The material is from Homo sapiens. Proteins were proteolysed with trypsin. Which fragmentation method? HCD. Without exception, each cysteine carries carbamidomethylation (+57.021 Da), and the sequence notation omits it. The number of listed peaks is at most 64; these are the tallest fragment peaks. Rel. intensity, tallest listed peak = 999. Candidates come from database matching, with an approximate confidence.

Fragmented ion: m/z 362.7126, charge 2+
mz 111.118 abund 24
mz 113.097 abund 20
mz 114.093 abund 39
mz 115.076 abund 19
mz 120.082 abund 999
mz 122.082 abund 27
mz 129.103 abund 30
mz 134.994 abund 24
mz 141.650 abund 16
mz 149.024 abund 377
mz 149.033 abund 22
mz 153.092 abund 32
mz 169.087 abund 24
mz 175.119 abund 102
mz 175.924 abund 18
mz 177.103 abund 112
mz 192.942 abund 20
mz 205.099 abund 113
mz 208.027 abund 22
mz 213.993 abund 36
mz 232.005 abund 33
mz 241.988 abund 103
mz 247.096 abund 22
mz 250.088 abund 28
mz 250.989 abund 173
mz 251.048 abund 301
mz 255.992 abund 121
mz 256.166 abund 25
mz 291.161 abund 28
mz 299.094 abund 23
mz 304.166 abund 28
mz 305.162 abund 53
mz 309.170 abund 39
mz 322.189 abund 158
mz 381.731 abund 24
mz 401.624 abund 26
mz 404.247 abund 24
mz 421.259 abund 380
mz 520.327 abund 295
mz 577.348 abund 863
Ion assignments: 175.119 [y1 +R]; 322.189 [y2 +F]; 421.259 [y3 +V]; 520.327 [y4 +V]; 577.348 [y5 +G]; 205.099 [b2 +FG]; 304.166 [b3 +V]; 305.162 [y2-NH3]; 177.103 [a2]; 256.166 [int. GVV]; 120.082 [immonium F]
Candidate: FGVVFR [98%]
Elemental formula: C36H53N9O7
Calculated monoisotopic mass: 723.4068 Da
Bond coverage: 5 of 5
Source protein: NADH dehydrogenase [ubiquinone] iron-sulfur protein 7, mitochondrial (NDUFS7, O75251)
Location: 106-111
Species: Homo sapiens
Measured neutral mass: 723.411 Da
Order taken from the database: none